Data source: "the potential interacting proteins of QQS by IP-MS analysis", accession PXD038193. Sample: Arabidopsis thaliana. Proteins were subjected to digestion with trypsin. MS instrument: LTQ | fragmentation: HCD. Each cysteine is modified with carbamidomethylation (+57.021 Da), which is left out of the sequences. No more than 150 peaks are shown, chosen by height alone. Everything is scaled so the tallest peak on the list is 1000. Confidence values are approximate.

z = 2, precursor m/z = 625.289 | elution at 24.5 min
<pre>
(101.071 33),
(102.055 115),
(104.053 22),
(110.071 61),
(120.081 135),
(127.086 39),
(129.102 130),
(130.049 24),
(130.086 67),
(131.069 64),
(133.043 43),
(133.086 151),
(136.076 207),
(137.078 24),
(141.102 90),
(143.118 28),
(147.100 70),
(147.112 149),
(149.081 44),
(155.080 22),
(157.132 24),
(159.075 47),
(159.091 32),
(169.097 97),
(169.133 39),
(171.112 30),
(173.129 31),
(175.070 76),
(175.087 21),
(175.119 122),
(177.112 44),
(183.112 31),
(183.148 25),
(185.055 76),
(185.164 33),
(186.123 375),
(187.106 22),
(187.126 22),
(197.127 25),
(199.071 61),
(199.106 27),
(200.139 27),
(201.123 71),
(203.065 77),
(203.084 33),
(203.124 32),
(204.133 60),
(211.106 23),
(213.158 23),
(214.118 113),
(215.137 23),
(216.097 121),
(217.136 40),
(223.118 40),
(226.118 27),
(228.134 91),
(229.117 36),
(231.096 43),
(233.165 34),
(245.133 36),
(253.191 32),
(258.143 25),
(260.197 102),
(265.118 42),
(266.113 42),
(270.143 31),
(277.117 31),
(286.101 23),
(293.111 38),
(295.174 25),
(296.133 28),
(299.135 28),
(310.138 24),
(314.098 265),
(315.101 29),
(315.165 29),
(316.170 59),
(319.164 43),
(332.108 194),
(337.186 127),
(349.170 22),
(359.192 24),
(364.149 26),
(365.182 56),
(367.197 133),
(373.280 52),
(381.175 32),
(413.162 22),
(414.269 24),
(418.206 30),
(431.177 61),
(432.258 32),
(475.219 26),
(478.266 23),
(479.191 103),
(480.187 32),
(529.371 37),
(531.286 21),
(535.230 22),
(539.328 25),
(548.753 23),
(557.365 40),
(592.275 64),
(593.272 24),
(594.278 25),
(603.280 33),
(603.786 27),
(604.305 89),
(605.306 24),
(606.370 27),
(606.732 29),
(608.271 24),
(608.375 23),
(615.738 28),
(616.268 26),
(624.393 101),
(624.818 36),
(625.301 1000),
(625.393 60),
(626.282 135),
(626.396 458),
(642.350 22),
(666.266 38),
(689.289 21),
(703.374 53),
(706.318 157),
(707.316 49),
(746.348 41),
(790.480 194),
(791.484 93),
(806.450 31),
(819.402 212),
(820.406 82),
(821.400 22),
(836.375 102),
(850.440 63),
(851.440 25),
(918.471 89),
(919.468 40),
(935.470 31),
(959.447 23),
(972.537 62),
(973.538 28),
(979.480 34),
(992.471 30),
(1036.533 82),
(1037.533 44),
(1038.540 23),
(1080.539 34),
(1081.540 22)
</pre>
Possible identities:
#1 DSEVLNLCDGK (0.99)
Modifications: only the fixed ones
Calculated mass: 1248.5656 Da
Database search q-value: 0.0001
Precursor neutral mass: 1248.563 Da
Stretches of unproven order: D1-S2
Assigned peaks: 102.06 (E immonium); 129.10 (y1-H2O+); 130.09 (y1-NH3+); 133.04 (C(cam) immonium); 147.11 (y1+); 175.07 (a2+); 185.06 (b2-H2O+); 186.12 (y2-H2O+); 187.11 (y2-NH3+); 187.13 (y2-H2O+ M+1); 203.07 (b2+); 204.13 (y2+); 314.10 (b3-H2O+); 315.10 (b3-H2O+ M+1); 319.16 (y3+); 332.11 (b3+); 413.16 (b4-H2O+); 431.18 (b4+); 479.19 (y4+); 592.28 (y5+); 689.29 (y6-NH3+); 706.32 (y6+); 707.32 (y6+ M+1); 819.40 (y7+); 820.41 (y7+ M+1); 918.47 (y8+); 919.47 (y8+ M+1)
Looks chimeric with: APTEFVGDVSAR/2 at m/z 624.81, with 169.10 (b2+); 175.12 (y1+); 270.14 (b3+); 432.26 (y4+); 604.31 (y6+); 703.37 (y7+); 850.44 (y8+); 979.48 (y9+)